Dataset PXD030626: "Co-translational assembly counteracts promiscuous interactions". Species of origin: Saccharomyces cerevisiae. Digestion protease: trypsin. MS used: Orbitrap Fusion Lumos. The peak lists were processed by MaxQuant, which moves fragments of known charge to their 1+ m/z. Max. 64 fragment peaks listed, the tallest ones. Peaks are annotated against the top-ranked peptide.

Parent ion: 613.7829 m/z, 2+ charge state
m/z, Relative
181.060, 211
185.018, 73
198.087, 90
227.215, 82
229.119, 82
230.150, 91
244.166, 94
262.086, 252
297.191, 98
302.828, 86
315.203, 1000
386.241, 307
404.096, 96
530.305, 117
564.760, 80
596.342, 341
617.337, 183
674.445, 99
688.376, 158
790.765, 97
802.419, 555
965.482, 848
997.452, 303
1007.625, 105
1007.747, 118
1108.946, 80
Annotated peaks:
198.087  b2-64
262.086  b2
530.305  y4
617.337  y5
688.376  y6
802.419  y7
965.482  y8
Top hit: NM[+15.9949]YNASLNQR
Estimated probability: 99%
Modified residues: oxidation on M2
Formula: C49H79N17O18S
Calculated monoisotopic mass: 1225.5510 Da
Bond coverage: 5 of 9
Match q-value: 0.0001
Protein: Inositolphosphotransferase 1 (IPT1, P38954)
Residues: 13-22
Protein's organism: Saccharomyces cerevisiae
Neutral mass: 1225.551 Da
Order not fixed by the main ion series: N1-M2, L7-R10